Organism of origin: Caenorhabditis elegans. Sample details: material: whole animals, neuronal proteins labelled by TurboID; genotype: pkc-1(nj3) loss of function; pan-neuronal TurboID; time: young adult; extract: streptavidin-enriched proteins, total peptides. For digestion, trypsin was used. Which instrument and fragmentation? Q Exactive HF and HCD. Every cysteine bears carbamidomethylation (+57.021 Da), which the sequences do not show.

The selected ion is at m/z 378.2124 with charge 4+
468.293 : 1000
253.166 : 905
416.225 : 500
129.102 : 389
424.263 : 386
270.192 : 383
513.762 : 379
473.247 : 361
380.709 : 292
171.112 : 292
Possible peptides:
* LRPTPNASRPSSAR: strong
Modified residues: none; Theoretical neutral mass: 1508.8172 Da; Mass error: +2.2 ppm; Explained intensity: 70%; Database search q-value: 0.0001; Source protein: Tyrosine-protein phosphatase non-receptor type ptp-2 (ptp-2, G5EC24); Protein's organism: Caenorhabditis elegans; Neutral mass: 1508.820 Da; Residues the ladder does not order: L1-R2, P3-T4, S8-R14
What each peak is:
253.166: b2-NH3
270.192: b2
380.709: y7²⁺
416.225: y8²⁺
468.293: b4
473.247: y9²⁺